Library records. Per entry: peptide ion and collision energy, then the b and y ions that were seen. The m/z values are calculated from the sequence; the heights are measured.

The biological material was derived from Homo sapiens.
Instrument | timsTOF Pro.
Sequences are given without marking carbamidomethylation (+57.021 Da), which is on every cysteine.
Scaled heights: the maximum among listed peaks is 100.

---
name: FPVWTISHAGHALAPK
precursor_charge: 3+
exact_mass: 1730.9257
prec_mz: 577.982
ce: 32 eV
mz_array: [244.166,245.128,315.203,318.695,344.197,382.724,428.287,451.254,484.753,494.770,499.324,520.272,530.276,551.312,601.836,617.312,631.324,636.383,652.830,693.404,694.875,744.408,744.410,744.891,764.441,792.936,901.500,988.532,1096.557]
intensity_array: [100.0,30.1,43.8,29.2,35.8,30.5,11.9,73.9,24.8,38.5,25.7,22.1,11.1,21.2,36.7,50.4,16.4,15.5,34.5,58.4,61.1,26.1,22.6,17.3,16.8,27.4,22.1,33.2,4.9]
ion: ["y2","b2","y3","y6^2","b3","y8^2","y4","y9^2","b8^2","y10^2","y5","b9^2","b4","y11^2","y12^2","b11^2","b5","y6","b12^2","y7","y13^2","b6","y14^2","b14^2","y8","y15^2","y9","y10","b10"]

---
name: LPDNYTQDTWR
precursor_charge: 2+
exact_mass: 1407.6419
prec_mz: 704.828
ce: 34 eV
mz_array: [326.171,361.198,440.214,462.246,577.273,603.277,704.325,705.331,806.379,832.384,947.411,969.442,1083.485,1198.512,1295.565]
intensity_array: [21.0,9.8,7.0,16.4,14.0,13.1,17.1,100.0,6.3,2.6,2.8,11.8,10.1,14.7,7.2]
ion: ["b3","y2","b4","y3","y4","b5","b6","y5","y6","b7","b8","y7","y8","y9","y10"]

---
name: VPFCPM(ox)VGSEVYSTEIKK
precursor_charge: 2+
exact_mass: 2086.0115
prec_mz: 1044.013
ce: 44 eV
mz_array: [275.208,344.197,388.292,504.228,517.334,748.316,847.384,868.477,967.546,991.438,1120.480,1219.549,1339.710,1583.799]
intensity_array: [100.0,50.0,76.0,21.0,47.0,54.0,38.0,50.0,50.0,28.0,48.0,38.0,12.0,10.0]
ion: ["y2","b3","y3","b4","y4","b6","b7","y7","y8","b9","b10","b11","y12","y14"]

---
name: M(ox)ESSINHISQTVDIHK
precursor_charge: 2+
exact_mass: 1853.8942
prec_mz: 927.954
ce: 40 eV
mz_array: [277.085,284.172,397.256,451.149,512.283,815.335,927.489,928.419,1143.510,1177.632,1458.653]
intensity_array: [55.0,49.5,38.5,42.2,32.1,52.3,53.2,100.0,19.3,25.7,29.3]
ion: ["b2","y2","y3","b4","y4","b7","y8","b8","b10","y10","b13"]

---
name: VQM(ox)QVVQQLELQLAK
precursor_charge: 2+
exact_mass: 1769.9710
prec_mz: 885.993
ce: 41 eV
mz_array: [228.134,331.234,375.170,459.293,503.228,572.377,602.297,701.365,701.419,814.503,829.424,942.562,957.482,1070.566,1070.620,1169.689,1199.609,1268.757,1396.816,1440.752,1543.851]
intensity_array: [89.7,17.5,21.4,19.8,65.9,100.0,87.3,44.4,77.8,60.3,9.5,16.7,50.8,7.9,49.2,83.3,19.8,39.7,20.6,10.3,9.5]
ion: ["b2","y3","b3","y4","b4","y5","b5","b6","y6","y7","b7","y8","b8","b9","y9","y10","b10","y11","y12","b12","y13"]

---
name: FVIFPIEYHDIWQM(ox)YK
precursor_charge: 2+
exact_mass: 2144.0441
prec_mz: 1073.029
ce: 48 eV
mz_array: [247.144,310.176,360.228,457.212,507.297,585.270,717.433,771.349,846.476,884.433,999.460,1009.539,1136.519,1146.598,1299.583,1638.762]
intensity_array: [63.2,48.4,100.0,24.7,18.4,26.9,22.9,15.7,4.5,18.4,10.3,9.0,11.2,32.3,17.0,12.1]
ion: ["b2","y2","b3","y3","b4","y4","b6","y5","b7","y6","y7","b8","y8","b9","y9","y12"]

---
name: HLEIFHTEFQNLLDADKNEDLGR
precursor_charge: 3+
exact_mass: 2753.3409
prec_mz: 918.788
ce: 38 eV
mz_array: [251.150,345.224,380.193,460.251,493.277,566.765,589.294,640.345,641.814,698.836,703.337,736.871,755.378,811.920,831.432,874.434,904.952,946.459,962.465,989.479,1058.009,1131.543,1132.523,1148.056,1188.085,1205.569,1245.607,1252.606,1309.148,1358.691]
intensity_array: [49.5,23.7,43.3,28.9,37.1,60.8,21.7,10.3,64.9,100.0,24.7,64.9,46.4,79.4,25.8,76.3,84.5,20.6,56.7,63.9,50.5,48.5,69.1,58.7,63.9,62.9,26.8,63.9,45.4,10.3]
ion: ["b2","y3","b3","y4","b4","y10^2","y5","b5","b10^2","b11^2","y6","y13^2","b12^2","b13^2","y7","y15^2","b15^2","y8","b16^2","y17^2","y18^2","y19^2","y10","b19^2","y20^2","b20^2","y11","y21^2","y22^2","y12"]

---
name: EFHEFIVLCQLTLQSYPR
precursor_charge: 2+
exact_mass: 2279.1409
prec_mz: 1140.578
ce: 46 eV
mz_array: [272.172,414.177,435.235,522.267,543.220,650.326,690.288,763.410,803.372,902.441,977.541,1015.525,1265.631,1378.715]
intensity_array: [31.0,96.4,65.5,91.7,69.0,66.7,15.5,35.7,94.0,52.4,67.9,35.7,100.0,11.9]
ion: ["y2","b3","y3","y4","b4","y5","b5","y6","b6","b7","y8","b8","y10","y11"]

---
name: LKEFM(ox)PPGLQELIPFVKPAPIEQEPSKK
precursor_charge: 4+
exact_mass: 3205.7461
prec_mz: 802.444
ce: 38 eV
mz_array: [242.186,333.170,362.240,371.229,381.696,430.223,458.733,459.293,515.276,518.297,528.290,579.305,588.335,612.335,643.826,665.333,676.383,700.368,716.394,725.917,756.910,762.385,799.451,845.436,847.977,904.519,916.460,928.505,958.520,961.062,992.552,1025.583,1029.544,1055.573,1089.612,1126.610,1157.602,1174.665,1223.663,1286.645,1351.758,1374.738,1399.729,1450.826,1512.813]
intensity_array: [10.3,37.2,8.0,26.4,5.0,11.9,19.5,26.4,38.7,15.7,28.0,22.6,4.6,26.8,100.0,26.0,18.0,27.6,34.5,28.3,19.9,19.2,18.0,30.3,84.7,19.9,19.9,10.3,14.9,34.5,13.8,26.8,30.6,4.2,18.0,13.0,16.1,10.0,29.5,14.6,17.6,3.8,12.3,4.2,9.6]
ion: ["b2","b5^2","y3","b3","b6^2","b7^2","b8^2","y4","b9^2","b4","y9^2","b10^2","y5","y11^2","b11^2","b5","y12^2","b12^2","y6","y13^2","b13^2","b6","y14^2","y7","y15^2","y16^2","b8","b16^2","y8","y17^2","b17^2","y18^2","b9","y9","y19^2","y10","b10","y21^2","y11","b11","y12","b24^2","b12","y13","b13"]